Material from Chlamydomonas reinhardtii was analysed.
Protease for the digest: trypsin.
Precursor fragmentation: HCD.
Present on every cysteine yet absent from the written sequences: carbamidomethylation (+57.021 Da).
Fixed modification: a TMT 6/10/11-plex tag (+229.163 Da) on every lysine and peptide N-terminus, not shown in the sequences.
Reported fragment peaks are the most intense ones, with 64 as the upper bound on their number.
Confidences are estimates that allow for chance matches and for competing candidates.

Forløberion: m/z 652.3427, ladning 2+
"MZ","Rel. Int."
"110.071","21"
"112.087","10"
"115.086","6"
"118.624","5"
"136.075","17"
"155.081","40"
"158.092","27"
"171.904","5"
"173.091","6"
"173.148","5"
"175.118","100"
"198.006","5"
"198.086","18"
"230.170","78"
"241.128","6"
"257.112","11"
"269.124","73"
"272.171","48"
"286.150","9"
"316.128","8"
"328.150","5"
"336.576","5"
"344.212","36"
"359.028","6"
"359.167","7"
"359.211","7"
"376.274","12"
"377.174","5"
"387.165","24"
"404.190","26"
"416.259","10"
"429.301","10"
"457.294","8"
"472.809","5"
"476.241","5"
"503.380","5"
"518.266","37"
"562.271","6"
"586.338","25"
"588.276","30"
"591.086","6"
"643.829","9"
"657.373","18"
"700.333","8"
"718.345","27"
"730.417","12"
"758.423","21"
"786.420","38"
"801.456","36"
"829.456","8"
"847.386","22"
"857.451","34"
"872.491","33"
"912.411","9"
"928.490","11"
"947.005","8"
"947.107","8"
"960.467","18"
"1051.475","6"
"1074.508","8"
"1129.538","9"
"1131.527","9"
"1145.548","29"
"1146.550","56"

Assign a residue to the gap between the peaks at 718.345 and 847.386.
Difference 129.041, in line with glutamate (E) (residue mass 129.043).

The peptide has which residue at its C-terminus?
That is arginine (R).

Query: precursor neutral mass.
The expression (m/z − 1.00728) × 2 evaluates to 1302.671 Da.

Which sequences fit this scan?
NLEAEAAGSGR
Assignment confidence: secure, 99%

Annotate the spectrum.
y1 +R at 175.12; y6 at 518.27; y8 +AE at 718.35; y9 +E at 847.39; y10 +L at 960.47; b1 +N at 344.21; b2 +L at 457.29; b3 +E at 586.34; b4 +A at 657.37; b5 +E at 786.42; b6 +A at 857.45; b7 +A at 928.49; y1-NH3 at 158.09; y4-NH3 at 359.17; y8-H2O at 700.33; a2 at 429.30; a5 at 758.42; a6 at 829.46; prec-NH3^2 at 643.83; imm R-NH3 at 112.09; whole tag at 230.17

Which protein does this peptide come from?
Cilia- and flagella-associated protein 77 (CFAP77, A8IB22), residues 186 to 196 (shared; other genes: 1).